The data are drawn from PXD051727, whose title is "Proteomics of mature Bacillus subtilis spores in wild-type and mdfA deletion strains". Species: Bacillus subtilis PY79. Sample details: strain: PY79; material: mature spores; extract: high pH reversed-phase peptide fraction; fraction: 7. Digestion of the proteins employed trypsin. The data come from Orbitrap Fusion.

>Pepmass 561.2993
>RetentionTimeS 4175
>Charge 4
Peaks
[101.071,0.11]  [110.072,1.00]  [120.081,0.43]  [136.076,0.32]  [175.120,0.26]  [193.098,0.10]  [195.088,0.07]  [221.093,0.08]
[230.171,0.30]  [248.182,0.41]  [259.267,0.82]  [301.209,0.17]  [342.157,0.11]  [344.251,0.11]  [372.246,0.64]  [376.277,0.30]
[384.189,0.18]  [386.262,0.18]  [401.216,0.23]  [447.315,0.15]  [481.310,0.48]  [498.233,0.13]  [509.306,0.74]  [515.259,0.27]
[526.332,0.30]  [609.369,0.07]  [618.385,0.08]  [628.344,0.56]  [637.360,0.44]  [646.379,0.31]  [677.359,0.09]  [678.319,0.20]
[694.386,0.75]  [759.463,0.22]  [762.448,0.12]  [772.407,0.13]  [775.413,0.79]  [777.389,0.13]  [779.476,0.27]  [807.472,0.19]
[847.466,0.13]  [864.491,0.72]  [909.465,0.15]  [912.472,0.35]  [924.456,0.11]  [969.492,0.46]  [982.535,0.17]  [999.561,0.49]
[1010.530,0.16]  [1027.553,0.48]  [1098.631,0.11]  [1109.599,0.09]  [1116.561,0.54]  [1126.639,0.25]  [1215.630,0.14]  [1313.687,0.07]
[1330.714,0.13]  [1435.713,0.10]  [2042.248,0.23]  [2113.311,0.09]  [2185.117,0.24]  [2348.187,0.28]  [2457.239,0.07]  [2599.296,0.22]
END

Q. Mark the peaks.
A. 101.071 immonium Q; 110.072 immonium H; 120.081 immonium F; 136.076 immonium Y; 175.120 y1; 193.098 GY-CO internal; 195.088 GH internal; 221.093 GY internal; 230.171 cleaved tag; 301.209 b1; 342.157 FGH internal; 344.251 a2; 372.246 b2; 384.189 y3-NH3; 401.216 y3; 481.310 a3; 498.233 y4-NH3; 509.306 b3; 515.259 y4; 609.369 a4; 628.344 y5; 637.360 b4; 677.359 b5-NH3; 694.386 b5; 775.413 y6; 779.476 a6; 807.472 b6; 847.466 b7-NH3; 864.491 b7; 912.472 y7; 969.492 y8; 999.561 a8; 1010.530 b8-NH3; 1027.553 b8; 1109.599 b9-NH3; 1116.561 y9; 1215.630 y10; 1313.687 b11-NH3; 1330.714 b11; 1435.713 y12

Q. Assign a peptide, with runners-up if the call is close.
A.
1. (tmt)-AAHQGIGYVFGHFINPER [0.99]

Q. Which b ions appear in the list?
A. b1, b2, b3, b4, b5, b6, b7, b8 and b11.

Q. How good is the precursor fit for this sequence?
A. +1.6 ppm, based on a calculated m/z of 561.2984.

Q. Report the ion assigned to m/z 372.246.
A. Ion b2 is the peak at m/z 372.246: the first 2 residues (AA), charge 1+.

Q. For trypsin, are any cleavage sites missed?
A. Zero missed sites.